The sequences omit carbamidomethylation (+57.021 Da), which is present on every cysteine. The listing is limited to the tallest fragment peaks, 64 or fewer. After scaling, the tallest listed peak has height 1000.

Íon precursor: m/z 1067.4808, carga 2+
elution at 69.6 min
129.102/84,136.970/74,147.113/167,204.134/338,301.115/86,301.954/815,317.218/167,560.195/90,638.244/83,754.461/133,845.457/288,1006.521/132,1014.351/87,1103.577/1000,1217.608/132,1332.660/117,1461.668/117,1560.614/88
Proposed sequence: TDNDNLEDNPPGTSEAFLGK
Confidence: very likely
Alternative assignments: none
Modifications: none
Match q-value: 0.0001
Stretches of unproven order: T1-N5, L6-D8, P11-F17
Peak labels:
y1-18: 129.102
y1: 147.113
y2: 204.134
y3: 317.218
b5: 560.195
y10: 1006.521
y11: 1103.577
y12: 1217.608

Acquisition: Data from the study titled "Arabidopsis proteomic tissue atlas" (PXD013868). Species: Arabidopsis thaliana. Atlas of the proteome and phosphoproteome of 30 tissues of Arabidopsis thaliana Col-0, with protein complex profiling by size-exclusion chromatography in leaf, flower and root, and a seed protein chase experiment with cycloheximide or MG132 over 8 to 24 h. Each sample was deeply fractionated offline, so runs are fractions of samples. Experimental condition: strain: Columbia-0; genotype: wild type. Peptides were produced with trypsin as the protease. Fragment spectra were generated by HCD and measured on Q Exactive HF.